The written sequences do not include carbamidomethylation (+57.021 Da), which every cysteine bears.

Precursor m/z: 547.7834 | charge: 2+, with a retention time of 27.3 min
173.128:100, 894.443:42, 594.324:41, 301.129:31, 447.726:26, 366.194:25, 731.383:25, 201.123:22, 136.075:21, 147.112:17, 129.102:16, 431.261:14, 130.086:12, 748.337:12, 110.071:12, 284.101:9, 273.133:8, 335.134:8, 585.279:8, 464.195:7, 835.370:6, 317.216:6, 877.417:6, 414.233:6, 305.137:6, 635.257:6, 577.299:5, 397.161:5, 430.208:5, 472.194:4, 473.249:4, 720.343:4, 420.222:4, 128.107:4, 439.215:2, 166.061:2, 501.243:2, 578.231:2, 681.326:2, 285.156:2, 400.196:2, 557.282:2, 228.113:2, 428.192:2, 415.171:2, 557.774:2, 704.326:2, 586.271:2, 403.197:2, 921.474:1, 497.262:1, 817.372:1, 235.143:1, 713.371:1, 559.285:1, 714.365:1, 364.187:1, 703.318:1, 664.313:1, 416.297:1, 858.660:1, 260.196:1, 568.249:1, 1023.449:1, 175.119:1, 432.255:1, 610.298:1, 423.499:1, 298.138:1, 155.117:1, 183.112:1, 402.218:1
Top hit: TVYHYNGLK - firm, 99%
Mods: none
Matched intensity: 83%
Bond coverage: 8 of 8
Protein's organism: Homo sapiens
Residues whose order the peaks leave open: none
Peak identities: 173.13 [a_2] | 894.44 [y_7] | 594.32 [y_5] | 301.13 [int YH] | 447.73 [y_7(2+)] | 366.19 [y_6(2+)] | 731.38 [y_6] | 201.12 [b_2] | 136.08 [immonium Y] | 147.11 [y_1] | 129.10 [y_1-18] | 431.26 [y_4] | 130.09 [y_1-17] | 110.07 [immonium H] | 273.13 [int YH-28] | 335.13 [int YNG] | 464.20 [int YHY] | 835.37 [b_7] | 317.22 [y_3] | 877.42 [y_7-17] | 414.23 [y_4-17] | 577.30 [y_5-17] | 472.19 [int HYNG] | 473.25 [a_4] | 439.22 [y_7-17(2+)] | 501.24 [b_4] | 578.23 [int YHYN] | 285.16 [int NGL] | 400.20 [int VYH] | 415.17 [int HYN] | 497.26 [y_8(2+)] | 817.37 [b_7-18] | 714.37 [y_6-17] | 364.19 [b_3] | 664.31 [b_5] | 260.20 [y_2] | 183.11 [b_2-18]

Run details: This sample is of Homo sapiens origin. Peptide fragmentation: HCD.